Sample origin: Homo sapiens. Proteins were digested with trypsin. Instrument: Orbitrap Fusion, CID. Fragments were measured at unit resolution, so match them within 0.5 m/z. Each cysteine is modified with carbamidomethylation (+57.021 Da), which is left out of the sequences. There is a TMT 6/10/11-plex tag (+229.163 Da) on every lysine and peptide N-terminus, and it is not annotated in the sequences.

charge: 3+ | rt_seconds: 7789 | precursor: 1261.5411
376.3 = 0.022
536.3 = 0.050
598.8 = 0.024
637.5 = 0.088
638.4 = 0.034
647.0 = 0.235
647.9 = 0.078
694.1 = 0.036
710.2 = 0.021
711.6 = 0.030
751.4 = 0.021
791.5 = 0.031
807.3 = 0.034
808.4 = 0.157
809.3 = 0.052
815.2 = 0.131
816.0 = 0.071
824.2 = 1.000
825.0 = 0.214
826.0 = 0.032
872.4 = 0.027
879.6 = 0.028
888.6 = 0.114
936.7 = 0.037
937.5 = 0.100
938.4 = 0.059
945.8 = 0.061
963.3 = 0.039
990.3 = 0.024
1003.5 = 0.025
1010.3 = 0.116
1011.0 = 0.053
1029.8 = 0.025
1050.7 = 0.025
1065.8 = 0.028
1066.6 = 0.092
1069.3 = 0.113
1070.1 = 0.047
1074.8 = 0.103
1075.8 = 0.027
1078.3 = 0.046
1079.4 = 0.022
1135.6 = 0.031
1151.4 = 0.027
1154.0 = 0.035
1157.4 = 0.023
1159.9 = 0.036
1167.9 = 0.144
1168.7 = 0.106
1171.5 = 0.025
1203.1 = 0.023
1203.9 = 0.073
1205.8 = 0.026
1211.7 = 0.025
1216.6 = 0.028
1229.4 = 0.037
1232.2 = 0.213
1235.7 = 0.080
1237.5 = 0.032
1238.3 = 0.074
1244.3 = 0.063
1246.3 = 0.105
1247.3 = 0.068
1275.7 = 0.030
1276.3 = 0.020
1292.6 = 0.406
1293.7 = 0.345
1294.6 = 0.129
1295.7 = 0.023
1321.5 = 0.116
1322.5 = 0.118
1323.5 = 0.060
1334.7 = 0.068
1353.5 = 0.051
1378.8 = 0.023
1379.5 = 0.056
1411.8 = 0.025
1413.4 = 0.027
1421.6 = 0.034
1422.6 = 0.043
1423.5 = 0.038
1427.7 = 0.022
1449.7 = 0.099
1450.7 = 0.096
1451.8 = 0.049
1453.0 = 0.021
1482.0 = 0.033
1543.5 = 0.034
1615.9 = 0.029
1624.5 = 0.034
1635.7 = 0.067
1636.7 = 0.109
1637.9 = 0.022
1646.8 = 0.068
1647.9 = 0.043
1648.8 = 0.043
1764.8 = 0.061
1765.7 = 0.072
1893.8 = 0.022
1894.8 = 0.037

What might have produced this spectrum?
1) STDWEDDGWGAWEENEPQEPEEEGNTCK	near certain, 99%

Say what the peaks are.
376.3 y1, 536.3 y2, 637.5 y3, 638.4 y3 M+1, 647.0 y9(2+), 751.4 y4, 791.5 y5-17, 808.4 y5, 809.3 y5 M+1, 824.2 y12(2+), 888.6 y13(2+), 937.5 y6, 1010.3 y15(2+), 1066.6 y7, 1069.3 b16(2+), 1074.8 y16(2+), 1135.6 b8, 1167.9 y17(2+), 1203.1 y18(2+), 1246.3 b19(2+), 1275.7 y9-17, 1292.6 y9, 1293.7 y9 M+1, 1321.5 b9, 1322.5 b9 M+1, 1378.8 b10, 1449.7 b11, 1450.7 b11 M+1, 1635.7 b12, 1646.8 y12, 1647.9 y12 M+1, 1764.8 b13, 1765.7 b13 M+1, 1893.8 b14

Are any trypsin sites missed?
The peptide contains none.

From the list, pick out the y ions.
y1, y2, y3, y4, y5, y6, y7, y9, y12, y13, y15, y16, y17 and y18.

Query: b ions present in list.
b8, b9, b10, b11, b12, b13, b14, b16 and b19.